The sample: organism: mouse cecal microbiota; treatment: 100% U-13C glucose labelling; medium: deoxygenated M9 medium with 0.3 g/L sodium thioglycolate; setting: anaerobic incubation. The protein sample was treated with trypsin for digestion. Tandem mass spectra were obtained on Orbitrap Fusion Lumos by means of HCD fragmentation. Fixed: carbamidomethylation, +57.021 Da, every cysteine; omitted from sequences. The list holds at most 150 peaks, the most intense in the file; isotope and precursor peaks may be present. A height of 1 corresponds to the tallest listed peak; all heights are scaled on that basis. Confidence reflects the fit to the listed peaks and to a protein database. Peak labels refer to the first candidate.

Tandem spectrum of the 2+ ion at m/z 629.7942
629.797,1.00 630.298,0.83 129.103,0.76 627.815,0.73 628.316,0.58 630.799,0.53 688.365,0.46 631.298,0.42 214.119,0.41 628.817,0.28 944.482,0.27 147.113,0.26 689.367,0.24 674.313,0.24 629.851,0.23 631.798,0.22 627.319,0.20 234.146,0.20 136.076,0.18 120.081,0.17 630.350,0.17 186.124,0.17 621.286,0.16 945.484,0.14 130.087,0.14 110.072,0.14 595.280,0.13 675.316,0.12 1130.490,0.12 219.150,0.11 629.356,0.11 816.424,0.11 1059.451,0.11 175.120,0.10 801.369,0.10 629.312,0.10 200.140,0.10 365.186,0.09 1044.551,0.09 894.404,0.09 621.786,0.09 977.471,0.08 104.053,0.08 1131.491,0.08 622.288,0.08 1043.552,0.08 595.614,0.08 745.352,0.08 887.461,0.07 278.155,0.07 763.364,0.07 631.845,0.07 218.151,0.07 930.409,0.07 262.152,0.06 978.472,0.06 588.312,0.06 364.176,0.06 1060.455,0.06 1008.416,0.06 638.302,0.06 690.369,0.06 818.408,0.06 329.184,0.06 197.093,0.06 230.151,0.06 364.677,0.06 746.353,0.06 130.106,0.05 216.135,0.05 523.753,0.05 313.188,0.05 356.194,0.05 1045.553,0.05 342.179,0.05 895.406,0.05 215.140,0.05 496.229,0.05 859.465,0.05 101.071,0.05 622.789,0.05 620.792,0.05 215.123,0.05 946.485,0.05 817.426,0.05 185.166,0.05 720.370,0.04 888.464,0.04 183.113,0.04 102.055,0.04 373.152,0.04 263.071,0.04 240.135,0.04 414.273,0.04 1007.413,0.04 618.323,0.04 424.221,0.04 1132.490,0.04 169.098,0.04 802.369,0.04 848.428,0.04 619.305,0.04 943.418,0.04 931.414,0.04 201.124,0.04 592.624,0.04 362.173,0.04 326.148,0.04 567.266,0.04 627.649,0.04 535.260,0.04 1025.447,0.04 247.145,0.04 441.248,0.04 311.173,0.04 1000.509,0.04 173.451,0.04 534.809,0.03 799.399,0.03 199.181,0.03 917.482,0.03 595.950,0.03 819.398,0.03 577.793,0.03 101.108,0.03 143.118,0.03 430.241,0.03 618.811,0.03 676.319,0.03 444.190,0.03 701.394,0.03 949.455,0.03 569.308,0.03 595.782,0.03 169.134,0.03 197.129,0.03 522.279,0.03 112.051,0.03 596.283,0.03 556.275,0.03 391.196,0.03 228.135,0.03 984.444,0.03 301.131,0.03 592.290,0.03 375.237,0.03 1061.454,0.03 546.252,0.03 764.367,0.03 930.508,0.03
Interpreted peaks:
y1 +K: 147.11
y2 +S: 234.15
y3 +M: 365.19
y4 +M: 496.23
y5 +A: 567.27
y6 +A: 638.30
y7 +Y: 801.37
y8 +E: 930.41
y9 +E: 1059.45
y10 +A: 1130.49
b2 +KA: 200.14
b3 +E: 329.18
b5 +EY: 621.29
b7 +AA: 763.36
b8 +M: 894.40
b9 +M: 1025.45
y1-H2O: 129.10
y1-NH3: 130.09
y2-H2O: 216.14
b2-NH3: 183.11
b3-H2O: 311.17
b6-H2O: 674.31
b7-H2O: 745.35
b9-NH3: 1008.42
a1: 101.11
prec-H2O^2: 620.79
prec^2: 629.80
imm E: 102.06
imm M: 104.05
imm Y: 136.08
y1-H2O isotope: 130.11
b5 isotope: 622.29
prec^2 isotope: 630.30
prec^2 2nd isotope: 630.80
prec^2 3rd isotope: 631.30
b6-H2O isotope: 675.32
b6-H2O 2nd isotope: 676.32
b7-H2O isotope: 746.35
b7 isotope: 764.37
y7 isotope: 802.37
b8 isotope: 895.41
y8 isotope: 931.41
y9 isotope: 1060.46
y9 2nd isotope: 1061.45
y10 isotope: 1131.49
y10 2nd isotope: 1132.49
Interpretation: KAEEYAAMMSK
Match confidence: 99%
Mods: none; Observed mass: 1257.574 Da; Order taken from the database: none